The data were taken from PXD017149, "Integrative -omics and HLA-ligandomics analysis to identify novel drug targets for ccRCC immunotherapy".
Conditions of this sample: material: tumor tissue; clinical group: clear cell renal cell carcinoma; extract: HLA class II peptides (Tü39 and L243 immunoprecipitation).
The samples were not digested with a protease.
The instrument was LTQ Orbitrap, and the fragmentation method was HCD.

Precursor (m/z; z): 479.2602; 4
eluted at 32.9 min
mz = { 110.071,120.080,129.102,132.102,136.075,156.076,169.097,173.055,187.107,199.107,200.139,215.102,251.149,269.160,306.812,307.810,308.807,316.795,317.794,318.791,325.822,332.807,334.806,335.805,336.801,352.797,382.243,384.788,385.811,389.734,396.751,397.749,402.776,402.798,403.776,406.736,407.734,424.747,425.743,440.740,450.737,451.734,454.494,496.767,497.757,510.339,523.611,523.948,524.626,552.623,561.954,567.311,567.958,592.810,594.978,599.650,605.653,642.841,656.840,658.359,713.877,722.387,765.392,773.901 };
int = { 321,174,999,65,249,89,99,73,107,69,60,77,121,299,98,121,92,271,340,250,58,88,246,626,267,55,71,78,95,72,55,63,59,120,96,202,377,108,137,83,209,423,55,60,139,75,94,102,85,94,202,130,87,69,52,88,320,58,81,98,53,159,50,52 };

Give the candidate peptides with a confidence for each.
VDGAKQYRNGESVKLHL
Confidence: confident

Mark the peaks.
ion	m/z
immonium H	110.071
y_1	132.102
immonium Y	136.075
a_2	187.107
b_2	215.102
y_2-H2O	251.149
y_2	269.160
y_3	382.243
b_8-H2O²⁺	450.737
y_16⁴⁺	454.494
y_4	510.339
y_13³⁺	524.626
y_15³⁺	567.311
b_16³⁺	594.978
y_16³⁺	605.653
y_11²⁺	658.359
y_12-NH3²⁺	713.877
y_12²⁺	722.387